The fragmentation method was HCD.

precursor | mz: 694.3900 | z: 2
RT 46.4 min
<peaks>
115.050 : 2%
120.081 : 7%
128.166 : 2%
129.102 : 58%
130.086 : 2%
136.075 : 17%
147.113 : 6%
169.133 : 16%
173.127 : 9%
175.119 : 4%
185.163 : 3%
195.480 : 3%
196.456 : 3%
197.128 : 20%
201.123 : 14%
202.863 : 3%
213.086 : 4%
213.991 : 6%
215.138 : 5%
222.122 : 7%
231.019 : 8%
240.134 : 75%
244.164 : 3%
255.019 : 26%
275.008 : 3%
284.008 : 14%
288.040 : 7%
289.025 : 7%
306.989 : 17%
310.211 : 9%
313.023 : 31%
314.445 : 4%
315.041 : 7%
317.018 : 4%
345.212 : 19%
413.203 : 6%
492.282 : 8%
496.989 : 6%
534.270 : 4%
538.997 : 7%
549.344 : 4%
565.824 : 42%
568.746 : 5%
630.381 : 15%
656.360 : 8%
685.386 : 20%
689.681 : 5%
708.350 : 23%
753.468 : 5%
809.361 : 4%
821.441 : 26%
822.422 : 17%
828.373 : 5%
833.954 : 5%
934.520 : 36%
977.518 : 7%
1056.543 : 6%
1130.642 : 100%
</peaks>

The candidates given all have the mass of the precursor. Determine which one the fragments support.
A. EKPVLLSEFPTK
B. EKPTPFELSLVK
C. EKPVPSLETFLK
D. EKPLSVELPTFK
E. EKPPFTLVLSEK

Candidate A, EKPVLLSEFPTK.

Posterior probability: 0.99
Interpreted peaks: 120.081 -> imm. F, 129.102 -> y1-H2O, 130.086 -> y1-NH3, 147.113 -> y1, 169.133 -> internal-PV-CO, 173.127 -> internal-LS-CO, 197.128 -> internal-PV, 201.123 -> internal-LS, 240.134 -> b2-H2O, 310.211 -> internal-PVL, 345.212 -> y3, 492.282 -> y4, 565.824 -> y10++, 685.386 -> prec-H2O++, 708.350 -> y6, 821.441 -> y7, 934.520 -> y8, 1130.642 -> y10